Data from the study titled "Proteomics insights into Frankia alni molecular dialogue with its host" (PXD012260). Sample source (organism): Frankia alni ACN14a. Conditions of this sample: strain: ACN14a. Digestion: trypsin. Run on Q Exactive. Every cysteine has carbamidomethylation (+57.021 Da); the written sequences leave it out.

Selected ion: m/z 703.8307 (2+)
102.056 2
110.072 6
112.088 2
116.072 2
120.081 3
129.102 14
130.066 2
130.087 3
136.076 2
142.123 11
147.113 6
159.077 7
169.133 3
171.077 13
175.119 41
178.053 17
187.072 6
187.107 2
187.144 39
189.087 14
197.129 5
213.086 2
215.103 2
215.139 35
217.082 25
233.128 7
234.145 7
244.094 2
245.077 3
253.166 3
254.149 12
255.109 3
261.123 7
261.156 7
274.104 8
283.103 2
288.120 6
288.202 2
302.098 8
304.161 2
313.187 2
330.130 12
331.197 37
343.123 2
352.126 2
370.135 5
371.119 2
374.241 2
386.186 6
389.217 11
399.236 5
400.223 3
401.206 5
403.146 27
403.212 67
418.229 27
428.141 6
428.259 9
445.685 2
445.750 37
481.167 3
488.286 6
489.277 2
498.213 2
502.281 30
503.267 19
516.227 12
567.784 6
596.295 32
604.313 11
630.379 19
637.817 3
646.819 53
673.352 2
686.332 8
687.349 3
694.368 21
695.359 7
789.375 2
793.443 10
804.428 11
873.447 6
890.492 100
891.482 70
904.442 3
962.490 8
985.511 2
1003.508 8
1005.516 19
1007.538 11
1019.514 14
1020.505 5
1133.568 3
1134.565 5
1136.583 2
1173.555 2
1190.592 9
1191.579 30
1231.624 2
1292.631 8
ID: TDGNGASVTWSPSK, high, 99%
PTMs: none | Molecular formula: C59H91N17O23 | Monoisotopic mass: 1405.6474 Da | Precursor error: -0.4 ppm | Matched intensity: 20% | Backbone bonds with an ion: 10 of 13 | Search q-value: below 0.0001 | Protein: Uncharacterized protein (FRAAL4978, Q0RFX0) | Protein positions: 229-242 | Taxon: Frankia alni | Neutral mass: 1405.647 Da
Interpreted peaks:
331.197	y3+
418.229	y4+
217.082	b2+
1019.514	y10+
129.102	y1-H2O+
189.087	a2+
804.428	y7+
604.313	y5+
1190.592	y12+
962.490	y9+
274.104	b3+
234.145	y2+
428.141	b5-NH3+
147.113	y1+
873.447	y8-H2O+
370.135	b4-H2O+
401.206	y4-NH3+
400.223	y4-H2O+
130.087	y1-NH3+
687.349	y6-H2O+
1133.568	y11+
1173.555	y12-NH3+
313.187	y3-H2O+
371.119	b4-NH3+
Probable second peptide in the scan: ITGEDPYKVPMR, charge 2, m/z 703.36; its peaks: y1+ 175.119, b2+ 215.139, y3+ 403.212, y4+ 502.281, y5+ 630.379, y6+ 793.443, y7+ 890.492, b8+ 904.442, b9+ 1003.508, y8+ 1005.516, y9+ 1134.565, y10+ 1191.579, y11+ 1292.631